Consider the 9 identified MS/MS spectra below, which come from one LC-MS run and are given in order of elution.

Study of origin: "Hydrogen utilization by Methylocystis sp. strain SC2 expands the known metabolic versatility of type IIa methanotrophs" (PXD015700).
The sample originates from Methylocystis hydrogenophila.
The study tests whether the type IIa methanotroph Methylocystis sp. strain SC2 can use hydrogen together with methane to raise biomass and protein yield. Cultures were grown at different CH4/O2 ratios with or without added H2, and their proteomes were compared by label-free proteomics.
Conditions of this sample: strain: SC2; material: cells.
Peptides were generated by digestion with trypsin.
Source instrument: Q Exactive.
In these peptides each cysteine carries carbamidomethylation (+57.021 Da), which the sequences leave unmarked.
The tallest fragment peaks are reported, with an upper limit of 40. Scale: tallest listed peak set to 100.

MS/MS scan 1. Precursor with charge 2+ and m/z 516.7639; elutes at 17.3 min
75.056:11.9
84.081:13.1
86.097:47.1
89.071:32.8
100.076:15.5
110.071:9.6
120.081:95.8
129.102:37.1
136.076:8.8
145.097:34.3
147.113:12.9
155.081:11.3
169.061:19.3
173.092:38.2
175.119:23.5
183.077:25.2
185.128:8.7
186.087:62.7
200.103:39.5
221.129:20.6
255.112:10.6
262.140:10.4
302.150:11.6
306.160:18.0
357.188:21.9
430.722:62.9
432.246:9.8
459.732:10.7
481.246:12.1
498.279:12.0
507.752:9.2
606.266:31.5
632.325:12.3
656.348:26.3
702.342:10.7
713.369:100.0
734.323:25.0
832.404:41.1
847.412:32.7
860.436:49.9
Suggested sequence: ATFGGTSHVR, 99%
Modifications: none
Error: -1.5 ppm
Intensity explained: 47%
Bond coverage: 6 of 9
Precursor neutral mass: 1031.513 Da
Stretches of unproven order: G5-T6, S7-V9
Peak annotations:
| m/z | ion |
|---|---|
| 175.119 | y1 |
| 498.279 | y4 |
| 656.348 | y6 |
| 713.369 | y7 |
| 357.188 | y7 2+ |
| 860.436 | y8 |
| 430.722 | y8 2+ |
| 481.246 | y9 2+ |
| 173.092 | b2 |
| 155.081 | b2-H2O |
| 302.150 | b3-H2O |
| 145.097 | a2 |
| 110.071 | imm. H |
| 120.081 | imm. F |

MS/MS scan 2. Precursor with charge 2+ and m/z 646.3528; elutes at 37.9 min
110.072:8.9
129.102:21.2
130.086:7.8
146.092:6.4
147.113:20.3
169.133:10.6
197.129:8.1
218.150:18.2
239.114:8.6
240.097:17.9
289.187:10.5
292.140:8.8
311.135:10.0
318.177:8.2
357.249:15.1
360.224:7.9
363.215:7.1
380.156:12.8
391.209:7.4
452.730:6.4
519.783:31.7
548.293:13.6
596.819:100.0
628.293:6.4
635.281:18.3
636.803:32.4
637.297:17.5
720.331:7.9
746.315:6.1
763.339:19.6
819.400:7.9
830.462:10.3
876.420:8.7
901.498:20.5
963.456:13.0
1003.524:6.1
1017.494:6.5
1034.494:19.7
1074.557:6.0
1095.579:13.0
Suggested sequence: VPGHAEEVLAAAK, 99%
Modifications: none
Error: -1.7 ppm
Intensity explained: 60%
Bond coverage: 11 of 12
Precursor neutral mass: 1290.691 Da
Stretches of unproven order: none
Peak annotations:
| m/z | ion |
|---|---|
| 147.113 | y1 |
| 218.150 | y2 |
| 289.187 | y3 |
| 360.224 | y4 |
| 830.462 | y8 |
| 901.498 | y9 |
| 519.783 | y10 2+ |
| 1095.579 | y11 |
| 548.293 | y11 2+ |
| 596.819 | y12 2+ |
| 197.129 | b2 |
| 391.209 | b4 |
| 720.331 | b7 |
| 819.400 | b8 |
| 1003.524 | b10 |
| 1074.557 | b11 |
| 129.102 | y1-H2O |
| 130.086 | y1-NH3 |
| 169.133 | a2 |
| 363.215 | a4 |
| 292.140 | internal PGH |
| 110.072 | imm. H |

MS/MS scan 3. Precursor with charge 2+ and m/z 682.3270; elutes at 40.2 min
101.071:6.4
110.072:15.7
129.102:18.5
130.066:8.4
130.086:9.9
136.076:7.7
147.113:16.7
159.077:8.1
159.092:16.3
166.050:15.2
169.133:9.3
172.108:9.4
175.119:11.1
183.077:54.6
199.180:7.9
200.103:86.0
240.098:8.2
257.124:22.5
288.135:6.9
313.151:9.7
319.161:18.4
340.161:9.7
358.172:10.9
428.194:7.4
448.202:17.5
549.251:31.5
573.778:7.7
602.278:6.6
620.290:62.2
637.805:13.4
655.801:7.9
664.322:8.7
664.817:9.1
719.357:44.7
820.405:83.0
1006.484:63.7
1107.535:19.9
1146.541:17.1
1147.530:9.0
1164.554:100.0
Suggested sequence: AQGTWTVATEGDK, 99%
Modifications: none
Error: -1.5 ppm
Intensity explained: 87%
Bond coverage: 10 of 12
Precursor neutral mass: 1362.639 Da
Stretches of unproven order: A1-Q2, G11-D12
Peak annotations:
| m/z | ion |
|---|---|
| 147.113 | y1 |
| 319.161 | y3 |
| 448.202 | y4 |
| 549.251 | y5 |
| 620.290 | y6 |
| 719.357 | y7 |
| 820.405 | y8 |
| 1006.484 | y9 |
| 1107.535 | y10 |
| 1164.554 | y11 |
| 200.103 | b2 |
| 257.124 | b3 |
| 358.172 | b4 |
| 129.102 | y1-H2O |
| 130.086 | y1-NH3 |
| 602.278 | y6-H2O |
| 1146.541 | y11-H2O |
| 1147.530 | y11-NH3 |
| 573.778 | y11-H2O 2+ |
| 637.805 | y12-H2O 2+ |
| 183.077 | b2-NH3 |
| 240.098 | b3-NH3 |
| 340.161 | b4-H2O |
| 172.108 | a2 |
| 159.077 | internal GT |
| 288.135 | internal TW |
| 101.071 | imm. Q |
| 159.092 | imm. W |

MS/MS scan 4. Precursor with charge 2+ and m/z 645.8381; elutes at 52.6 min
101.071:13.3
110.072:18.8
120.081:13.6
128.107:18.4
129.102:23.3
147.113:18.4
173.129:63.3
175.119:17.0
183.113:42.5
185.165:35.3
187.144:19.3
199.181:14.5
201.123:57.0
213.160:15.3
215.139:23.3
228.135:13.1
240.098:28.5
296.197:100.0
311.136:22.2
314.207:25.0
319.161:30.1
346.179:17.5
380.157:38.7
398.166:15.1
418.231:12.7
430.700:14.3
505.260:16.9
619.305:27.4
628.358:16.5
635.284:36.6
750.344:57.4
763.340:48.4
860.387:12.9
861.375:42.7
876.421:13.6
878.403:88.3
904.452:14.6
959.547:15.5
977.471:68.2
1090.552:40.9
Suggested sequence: VTLVQMNSVGDK, 99%
Modifications: none
Error: -2.5 ppm
Intensity explained: 71%
Bond coverage: 9 of 11
From protein: Carbon-nitrogen hydrolase family protein (EHO51_00815, A0A3G8M0C4)
Precursor neutral mass: 1289.662 Da
Stretches of unproven order: V1-T2, G10-D11
Peak annotations:
| m/z | ion |
|---|---|
| 147.113 | y1 |
| 319.161 | y3 |
| 418.231 | y4 |
| 505.260 | y5 |
| 619.305 | y6 |
| 750.344 | y7 |
| 878.403 | y8 |
| 977.471 | y9 |
| 1090.552 | y10 |
| 201.123 | b2 |
| 314.207 | b3 |
| 129.102 | y1-H2O |
| 860.387 | y8-H2O |
| 861.375 | y8-NH3 |
| 430.700 | y8-H2O 2+ |
| 183.113 | b2-H2O |
| 296.197 | b3-H2O |
| 173.129 | a2 |
| 185.165 | internal LV-CO |
| 187.144 | internal TL-CO |
| 213.160 | internal LV |
| 215.139 | internal TL |
| 228.135 | internal VQ |
| 101.071 | imm. Q |

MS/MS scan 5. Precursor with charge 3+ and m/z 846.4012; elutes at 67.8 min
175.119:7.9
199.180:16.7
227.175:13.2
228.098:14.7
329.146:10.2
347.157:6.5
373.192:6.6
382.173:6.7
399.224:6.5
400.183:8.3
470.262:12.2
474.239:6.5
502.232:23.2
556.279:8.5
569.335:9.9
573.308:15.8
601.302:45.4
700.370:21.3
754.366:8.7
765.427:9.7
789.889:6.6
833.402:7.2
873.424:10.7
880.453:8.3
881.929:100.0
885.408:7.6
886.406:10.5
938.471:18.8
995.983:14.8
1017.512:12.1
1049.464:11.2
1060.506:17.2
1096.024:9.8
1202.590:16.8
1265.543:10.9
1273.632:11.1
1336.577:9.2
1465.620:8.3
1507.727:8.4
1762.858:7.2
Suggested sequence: SSATAEDLPSASFAGQHDTYLNVR, 99%
Modifications: none
Error: -0.5 ppm
Intensity explained: 56%
Bond coverage: 14 of 23
Precursor neutral mass: 2536.182 Da
Stretches of unproven order: S1-T4, S12-F13, G15-Q16, T19-V23
Peak annotations:
| m/z | ion |
|---|---|
| 175.119 | y1 |
| 765.427 | y6 |
| 880.453 | y7 |
| 1017.512 | y8 |
| 1202.590 | y10 |
| 1273.632 | y11 |
| 1507.727 | y13 |
| 754.366 | y13 2+ |
| 789.889 | y14 2+ |
| 833.402 | y15 2+ |
| 1762.858 | y16 |
| 881.929 | y16 2+ |
| 938.471 | y17 2+ |
| 995.983 | y18 2+ |
| 1060.506 | y19 2+ |
| 1096.024 | y20 2+ |
| 347.157 | b4 |
| 873.424 | y16-NH3 2+ |
| 228.098 | b3-H2O |
| 329.146 | b4-H2O |
| 400.183 | b5-H2O |

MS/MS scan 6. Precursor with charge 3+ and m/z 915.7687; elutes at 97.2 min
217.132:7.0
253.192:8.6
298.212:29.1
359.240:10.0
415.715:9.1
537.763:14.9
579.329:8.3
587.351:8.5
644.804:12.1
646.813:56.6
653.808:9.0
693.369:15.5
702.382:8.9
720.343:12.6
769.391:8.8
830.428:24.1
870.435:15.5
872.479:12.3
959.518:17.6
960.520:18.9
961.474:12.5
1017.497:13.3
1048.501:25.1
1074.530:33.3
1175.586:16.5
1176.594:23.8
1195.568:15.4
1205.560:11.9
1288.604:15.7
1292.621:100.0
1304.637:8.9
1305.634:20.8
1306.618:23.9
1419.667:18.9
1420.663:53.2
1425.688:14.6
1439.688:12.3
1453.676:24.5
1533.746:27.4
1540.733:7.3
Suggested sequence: AEGREP(ox)LTFGMTFPFSMHNYQLR, 98%
Modifications: oxidation on P6
Error: +0.1 ppm
Intensity explained: 63%
Bond coverage: 13 of 22
Precursor neutral mass: 2744.284 Da
Stretches of unproven order: A1-L7, Y20-R23
Peak annotations:
| m/z | ion |
|---|---|
| 579.329 | y4 |
| 693.369 | y5 |
| 830.428 | y6 |
| 415.715 | y6 2+ |
| 961.474 | y7 |
| 1048.501 | y8 |
| 1195.568 | y9 |
| 1292.621 | y10 |
| 646.813 | y10 2+ |
| 1439.688 | y11 |
| 720.343 | y11 2+ |
| 1540.733 | y12 |
| 769.391 | b7 |
| 870.435 | b8 |
| 1017.497 | b9 |
| 1074.530 | b10 |
| 537.763 | b10 2+ |
| 1205.560 | b11 |
| 1306.618 | b12 |
| 653.808 | b12 2+ |
| 1453.676 | b13 |
| 1288.604 | b12-H2O |
| 644.804 | b12-H2O 2+ |
| 1425.688 | a13 |
Probably co-isolated: LAILDETDSGLDIDALR, 2+, precursor 915.48. Ions: b3 298.212, y3 359.240, y5 587.351, y6 702.382, y8 872.479, y9 959.518, y11 1175.586, y12 1304.637, y13 1419.667

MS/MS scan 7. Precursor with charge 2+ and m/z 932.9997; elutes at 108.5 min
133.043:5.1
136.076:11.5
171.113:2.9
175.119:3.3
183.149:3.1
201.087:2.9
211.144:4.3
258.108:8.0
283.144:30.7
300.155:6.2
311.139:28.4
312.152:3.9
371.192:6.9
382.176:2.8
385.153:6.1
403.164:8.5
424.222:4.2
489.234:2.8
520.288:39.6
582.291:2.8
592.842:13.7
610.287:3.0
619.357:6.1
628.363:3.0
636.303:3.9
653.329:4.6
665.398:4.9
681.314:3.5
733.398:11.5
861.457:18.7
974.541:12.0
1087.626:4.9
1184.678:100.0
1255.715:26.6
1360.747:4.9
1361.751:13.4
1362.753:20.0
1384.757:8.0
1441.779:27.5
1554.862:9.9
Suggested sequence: FYLGEAPLLQNVPTFR, 99%
Modifications: none
Error: -1.9 ppm
Intensity explained: 84%
Bond coverage: 12 of 15
From protein: Circularly permuted type 2 ATP-grasp protein (F7D13_05980, A0ABX6EI33)
Precursor neutral mass: 1863.985 Da
Stretches of unproven order: F1-Y2, P13-F15
Peak annotations:
| m/z | ion |
|---|---|
| 175.119 | y1 |
| 520.288 | y4 |
| 619.357 | y5 |
| 733.398 | y6 |
| 861.457 | y7 |
| 974.541 | y8 |
| 1087.626 | y9 |
| 1184.678 | y10 |
| 592.842 | y10 2+ |
| 1255.715 | y11 |
| 628.363 | y11 2+ |
| 1384.757 | y12 |
| 1441.779 | y13 |
| 1554.862 | y14 |
| 311.139 | b2 |
| 424.222 | b3 |
| 610.287 | b5 |
| 283.144 | a2 |
| 582.291 | a5 |
| 171.113 | internal LG |
| 183.149 | internal PL-CO |
| 201.087 | internal EA |
| 211.144 | internal PL |
| 258.108 | internal GEA |
| 300.155 | internal LGE |
| 371.192 | internal LGEA |
| 665.398 | internal PLLQNV |
| 136.076 | imm. Y |

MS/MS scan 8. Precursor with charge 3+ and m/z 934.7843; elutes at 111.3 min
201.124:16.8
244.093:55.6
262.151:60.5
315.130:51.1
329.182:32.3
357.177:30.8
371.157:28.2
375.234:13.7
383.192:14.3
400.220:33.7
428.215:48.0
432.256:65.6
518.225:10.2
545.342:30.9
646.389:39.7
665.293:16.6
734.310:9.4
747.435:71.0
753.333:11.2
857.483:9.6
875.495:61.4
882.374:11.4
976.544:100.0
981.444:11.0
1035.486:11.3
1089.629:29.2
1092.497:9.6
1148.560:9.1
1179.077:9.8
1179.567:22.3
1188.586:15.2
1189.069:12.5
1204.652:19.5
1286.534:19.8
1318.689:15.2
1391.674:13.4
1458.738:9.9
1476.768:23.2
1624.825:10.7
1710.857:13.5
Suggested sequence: AGDIAPSADFFSFGTNDLTQTTLGISR, 90%
Modifications: none
Error: -7.0 ppm
Intensity explained: 80%
Bond coverage: 16 of 26
Precursor neutral mass: 2801.331 Da
Stretches of unproven order: A1-D3, P6-F11, S12-F13, G14-T15, S26-R27
Peak annotations:
| m/z | ion |
|---|---|
| 262.151 | y2 |
| 375.234 | y3 |
| 432.256 | y4 |
| 545.342 | y5 |
| 646.389 | y6 |
| 747.435 | y7 |
| 875.495 | y8 |
| 976.544 | y9 |
| 1089.629 | y10 |
| 1204.652 | y11 |
| 1318.689 | y12 |
| 1476.768 | y14 |
| 1710.857 | y16 |
| 244.093 | b3 |
| 357.177 | b4 |
| 428.215 | b5 |
| 1092.497 | b11 |
| 857.483 | y8-H2O |
| 1179.077 | y22-H2O 2+ |
| 1179.567 | y22-NH3 2+ |
| 329.182 | a4 |
| 400.220 | a5 |
| 201.124 | internal IS |
| 371.157 | internal PSAD |
| 518.225 | internal PSADF |
| 665.293 | internal PSADFF |

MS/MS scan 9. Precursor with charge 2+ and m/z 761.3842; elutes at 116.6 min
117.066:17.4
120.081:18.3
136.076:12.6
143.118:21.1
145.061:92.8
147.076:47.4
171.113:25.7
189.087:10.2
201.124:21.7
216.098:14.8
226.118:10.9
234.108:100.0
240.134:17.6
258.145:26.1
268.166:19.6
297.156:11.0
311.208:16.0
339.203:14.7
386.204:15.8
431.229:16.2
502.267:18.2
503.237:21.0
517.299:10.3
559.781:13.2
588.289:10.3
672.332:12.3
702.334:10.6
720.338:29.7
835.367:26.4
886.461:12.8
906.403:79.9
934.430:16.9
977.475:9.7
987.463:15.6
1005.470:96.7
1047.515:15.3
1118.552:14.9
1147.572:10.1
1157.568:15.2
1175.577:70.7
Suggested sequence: APGLYSMADVLGLSGA, 99%
Modifications: none
Error: -0.4 ppm
Intensity explained: 83%
Bond coverage: 10 of 15
From protein: 4-hydroxy-tetrahydrodipicolinate reductase (dapB, A0A3G8M6I0)
Precursor neutral mass: 1520.754 Da
Stretches of unproven order: A1-G3, S6-M7, A8-D9, G15-A16
Peak annotations:
| m/z | ion |
|---|---|
| 147.076 | y2 |
| 234.108 | y3 |
| 517.299 | y6 |
| 226.118 | b3 |
| 339.203 | b4 |
| 502.267 | b5 |
| 720.338 | b7 |
| 906.403 | b9 |
| 1005.470 | b10 |
| 1118.552 | b11 |
| 1175.577 | b12 |
| 216.098 | y3-H2O |
| 386.204 | y5-H2O |
| 702.334 | b7-H2O |
| 987.463 | b10-H2O |
| 1157.568 | b12-H2O |
| 311.208 | a4 |
| 977.475 | a10 |
| 117.066 | internal SG-CO |
| 143.118 | internal GL-CO |
| 145.061 | internal SG |
| 171.113 | internal GL |
| 201.124 | internal LS |
| 240.134 | internal GLS-H2O |
| 258.145 | internal GLS |
| 268.166 | internal PGL |
| 431.229 | internal PGLY |
| 136.076 | imm. Y |